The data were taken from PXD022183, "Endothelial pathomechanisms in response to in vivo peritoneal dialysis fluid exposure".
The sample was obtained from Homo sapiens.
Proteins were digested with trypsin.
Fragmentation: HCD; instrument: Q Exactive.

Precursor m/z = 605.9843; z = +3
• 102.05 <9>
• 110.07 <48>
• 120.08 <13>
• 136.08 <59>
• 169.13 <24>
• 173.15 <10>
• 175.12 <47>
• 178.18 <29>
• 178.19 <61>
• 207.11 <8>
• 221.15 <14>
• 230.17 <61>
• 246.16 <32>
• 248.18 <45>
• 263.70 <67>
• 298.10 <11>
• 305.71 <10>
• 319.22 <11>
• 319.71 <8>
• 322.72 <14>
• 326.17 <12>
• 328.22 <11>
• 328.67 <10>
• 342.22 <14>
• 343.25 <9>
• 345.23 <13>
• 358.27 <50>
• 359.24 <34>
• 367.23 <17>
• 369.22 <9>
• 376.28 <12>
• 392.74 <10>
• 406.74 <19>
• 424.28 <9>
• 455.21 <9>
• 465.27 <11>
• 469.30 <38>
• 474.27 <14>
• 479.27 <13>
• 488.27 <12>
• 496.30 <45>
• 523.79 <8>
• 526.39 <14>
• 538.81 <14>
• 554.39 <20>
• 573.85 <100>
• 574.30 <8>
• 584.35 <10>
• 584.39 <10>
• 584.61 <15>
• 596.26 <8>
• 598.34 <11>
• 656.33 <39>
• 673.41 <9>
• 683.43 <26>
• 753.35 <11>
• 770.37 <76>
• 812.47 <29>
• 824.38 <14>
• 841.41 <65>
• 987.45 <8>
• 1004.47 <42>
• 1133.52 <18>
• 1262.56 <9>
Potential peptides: {"(+229.16)-KPVEEYANC(+57.02)HLAR": 0.95}
Modifications: a TMT 6/10/11-plex tag on the N-terminus and carbamidomethylation on C9
Monoisotopic mass: 1814.9300 Da
Mass error: +0.6 ppm
Share of listed intensity explained: 57%
Protein match: Serotransferrin (TF, P02787)
Position in protein: 588-600
Organism: Homo sapiens
Observed mass: 1814.931 Da
Residues the ladder does not order: P2-V3
Peak assignments: 102.05 = imm E; 110.07 = imm H; 136.08 = imm Y; 175.12 = y1; 230.17 = whole tag; 246.16 = y2; 298.10 = internal C(+57.02)H; 326.17 = internal PVE; 328.67 = y5++; 342.22 = b4++; 358.27 = b1; 359.24 = y3; 406.74 = b5++; 455.21 = internal PVEE; 479.27 = y4-NH3; 488.27 = b6++; 496.30 = y4; 523.79 = b7++; 526.39 = a3; 554.39 = b3; 656.33 = y5; 683.43 = b4; 753.35 = y6-NH3; 770.37 = y6; 812.47 = b5; 824.38 = y7-NH3; 841.41 = y7; 987.45 = y8-NH3; 1004.47 = y8; 1133.52 = y9; 1262.56 = y10